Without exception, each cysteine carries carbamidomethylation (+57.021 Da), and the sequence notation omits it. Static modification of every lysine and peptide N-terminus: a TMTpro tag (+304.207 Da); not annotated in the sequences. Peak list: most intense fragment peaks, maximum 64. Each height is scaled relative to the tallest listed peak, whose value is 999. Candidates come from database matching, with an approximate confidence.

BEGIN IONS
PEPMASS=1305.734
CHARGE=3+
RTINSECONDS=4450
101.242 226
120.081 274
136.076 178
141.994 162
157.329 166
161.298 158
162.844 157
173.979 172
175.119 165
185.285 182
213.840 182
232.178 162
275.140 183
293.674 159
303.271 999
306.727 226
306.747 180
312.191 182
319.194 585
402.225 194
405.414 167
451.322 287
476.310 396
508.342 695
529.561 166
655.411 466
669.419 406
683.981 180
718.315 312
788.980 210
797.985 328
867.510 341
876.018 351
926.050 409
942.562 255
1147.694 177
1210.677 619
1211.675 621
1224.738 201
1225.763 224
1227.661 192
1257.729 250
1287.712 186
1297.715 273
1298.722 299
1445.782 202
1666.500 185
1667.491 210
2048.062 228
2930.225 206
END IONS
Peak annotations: immonium F = 120.081, PLT internal = 312.191, y1 = 451.322, b3++ = 476.310, y2 = 508.342, y3 = 655.411, b7++ = 669.419, b10-H2O++ = 788.980, b10++ = 797.985, b12-H2O++ = 876.018, b13-NH3++ = 926.050, y6 = 942.562, y9 = 1210.677, y9 isotope = 1211.675, b6 = 1224.738, y10 = 1297.715, y10 isotope = 1298.722
Call: KVDSSVLGSLSSVPLTGFSFSPGNSSLFGK with an M+1 precursor (0.90)
Formula: C159[13C]21H288N36[15N]6O53
Share of listed intensity explained: 45%
Backbone bonds with an ion: 10 of 29
Protein: Nuclear pore complex protein Nup50 (NUP50, Q9UKX7)
Residues: 276-305
Organism: Homo sapiens
Order not fixed by the main ion series: K1-D3, S4-V6, G8-L10, S11-F20, P22-N24, S25-L27

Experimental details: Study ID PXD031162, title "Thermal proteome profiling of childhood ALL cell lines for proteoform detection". This one is from Homo sapiens. Enzymatic digestion was performed using trypsin. The measurements used Q Exactive HF as the mass spectrometer and HCD for fragmentation.